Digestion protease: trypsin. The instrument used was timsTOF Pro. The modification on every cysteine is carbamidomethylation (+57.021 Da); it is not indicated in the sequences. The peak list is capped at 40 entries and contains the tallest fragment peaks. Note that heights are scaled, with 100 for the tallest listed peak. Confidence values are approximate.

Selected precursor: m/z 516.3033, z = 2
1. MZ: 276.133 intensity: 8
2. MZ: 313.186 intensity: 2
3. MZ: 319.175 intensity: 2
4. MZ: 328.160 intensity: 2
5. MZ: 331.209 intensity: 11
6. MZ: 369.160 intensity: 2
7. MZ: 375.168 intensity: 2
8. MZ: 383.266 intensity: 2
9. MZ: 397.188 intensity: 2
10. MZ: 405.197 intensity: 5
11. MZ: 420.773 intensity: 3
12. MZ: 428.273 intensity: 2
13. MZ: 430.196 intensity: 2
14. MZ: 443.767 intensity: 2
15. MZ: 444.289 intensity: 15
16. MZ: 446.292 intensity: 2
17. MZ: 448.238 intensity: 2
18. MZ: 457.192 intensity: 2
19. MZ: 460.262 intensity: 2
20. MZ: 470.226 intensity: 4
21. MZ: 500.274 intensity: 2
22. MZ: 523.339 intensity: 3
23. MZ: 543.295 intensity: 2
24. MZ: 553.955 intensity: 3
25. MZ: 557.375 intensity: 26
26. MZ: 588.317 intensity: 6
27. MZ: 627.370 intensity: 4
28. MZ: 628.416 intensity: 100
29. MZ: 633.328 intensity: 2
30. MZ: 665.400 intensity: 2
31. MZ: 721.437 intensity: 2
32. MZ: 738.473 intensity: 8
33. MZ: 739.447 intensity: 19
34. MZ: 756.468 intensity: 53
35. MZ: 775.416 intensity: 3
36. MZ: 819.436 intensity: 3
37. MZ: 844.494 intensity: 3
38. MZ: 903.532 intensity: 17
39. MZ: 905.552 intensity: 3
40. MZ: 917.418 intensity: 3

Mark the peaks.
b3	276.13
internal QAL	313.19
y3	331.21
internal LIGV	383.27
y8-NH3(2+)	443.77
y4	444.29
y5	557.38
b6	588.32
y6	628.42
y7-NH3	739.45
y7	756.47
y8	903.53

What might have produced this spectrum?
GAFQALIGVR
Confidence: confident

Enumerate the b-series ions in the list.
b3 and b6.